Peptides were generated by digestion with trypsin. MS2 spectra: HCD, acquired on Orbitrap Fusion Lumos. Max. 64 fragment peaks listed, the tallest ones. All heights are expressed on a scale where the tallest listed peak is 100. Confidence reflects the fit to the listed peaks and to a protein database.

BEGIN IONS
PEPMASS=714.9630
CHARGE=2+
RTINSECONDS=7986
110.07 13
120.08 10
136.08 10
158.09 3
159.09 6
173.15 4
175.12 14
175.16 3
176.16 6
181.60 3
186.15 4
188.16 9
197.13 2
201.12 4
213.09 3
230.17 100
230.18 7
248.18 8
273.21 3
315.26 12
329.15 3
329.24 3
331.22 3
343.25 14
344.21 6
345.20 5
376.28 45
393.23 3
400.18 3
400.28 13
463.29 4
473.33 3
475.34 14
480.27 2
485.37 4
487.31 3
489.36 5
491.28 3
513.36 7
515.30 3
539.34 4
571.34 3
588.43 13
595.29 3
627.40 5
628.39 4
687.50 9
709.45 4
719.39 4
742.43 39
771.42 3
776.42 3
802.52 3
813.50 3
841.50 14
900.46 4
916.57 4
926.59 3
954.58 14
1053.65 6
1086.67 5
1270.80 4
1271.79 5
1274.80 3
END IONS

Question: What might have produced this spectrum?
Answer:
- (+229.16)-LGLNDVLVK(+229.16) | secure

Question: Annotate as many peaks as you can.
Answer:
230.17: cleaved tag
376.28: y1
742.43: b5
343.25: b1
475.34: y2
841.50: b6
954.58: b7
588.43: y3
400.28: b2
315.26: a1
687.50: y4
513.36: b3
1053.65: b8
1086.67: y8
627.40: b4
485.37: a3
916.57: y6
329.15: NDV internal
813.50: a6
802.52: y5
926.59: a7
400.18: GLND internal

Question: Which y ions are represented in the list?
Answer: y1, y2, y3, y4, y5, y6 and y8.

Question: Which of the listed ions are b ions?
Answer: b1, b2, b3, b4, b5, b6, b7 and b8.

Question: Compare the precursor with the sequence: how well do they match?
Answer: Compared with the calculated m/z (714.9631), the error amounts to -0.2 ppm.